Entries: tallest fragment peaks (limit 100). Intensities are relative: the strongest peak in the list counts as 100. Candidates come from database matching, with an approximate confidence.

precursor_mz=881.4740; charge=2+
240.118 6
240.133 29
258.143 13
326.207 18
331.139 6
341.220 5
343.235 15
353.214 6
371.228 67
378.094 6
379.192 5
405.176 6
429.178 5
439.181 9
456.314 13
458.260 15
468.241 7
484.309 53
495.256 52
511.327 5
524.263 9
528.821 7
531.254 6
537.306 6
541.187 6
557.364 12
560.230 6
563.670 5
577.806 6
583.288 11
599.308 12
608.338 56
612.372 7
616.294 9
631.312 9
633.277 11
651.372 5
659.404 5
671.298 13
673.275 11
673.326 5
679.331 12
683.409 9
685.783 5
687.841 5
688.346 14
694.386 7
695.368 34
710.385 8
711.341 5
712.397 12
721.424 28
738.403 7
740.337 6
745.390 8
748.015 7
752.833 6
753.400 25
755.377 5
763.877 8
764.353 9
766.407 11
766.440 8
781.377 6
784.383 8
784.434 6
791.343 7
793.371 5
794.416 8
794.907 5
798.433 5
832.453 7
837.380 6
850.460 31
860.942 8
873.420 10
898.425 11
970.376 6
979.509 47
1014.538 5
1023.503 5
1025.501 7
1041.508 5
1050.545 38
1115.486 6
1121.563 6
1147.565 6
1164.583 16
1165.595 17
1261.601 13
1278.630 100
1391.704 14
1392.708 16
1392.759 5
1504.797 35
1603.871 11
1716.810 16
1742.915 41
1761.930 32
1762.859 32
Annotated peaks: y4 (495.256), y5 +L (608.338), y6 +L (721.424), y7 +E (850.460), y8 +E (979.509), y9 +A (1050.545), y10 +N (1164.583), y11 +N (1278.630), y12 +I (1391.704), y13 +L (1504.797), y14 +V (1603.871), b3 +GTV (258.143), b4 +L (371.228), b5 +I (484.309), b7 +NN (712.397), b10 +AEE (1041.508), y7-H2O (832.453), y10-NH3 (1147.565), y11-NH3 (1261.601), y11-NH3++ (631.312), y12-NH3++ (687.841), b3-H2O (240.133), b4-H2O (353.214), b7-H2O (694.386), b7-NH3 (695.368), b8-NH3 (766.407), b10-H2O (1023.503), a4 (343.235), a5 (456.314), prec (1761.930), internal-LIN (341.220), y10 iso1 (1165.595), y12 iso1 (1392.708)
Best hit: GTVLINNAEELLNFSK
Match confidence: 99%
Molecular formula: C78H128N20O26
Calculated monoisotopic mass: 1760.9309 Da
Mass error: +1.5 ppm
Explained intensity: 58%

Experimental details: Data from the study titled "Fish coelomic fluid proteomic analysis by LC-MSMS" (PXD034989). Enzymatic digestion was performed using trypsin. Instrument | timsTOF Pro.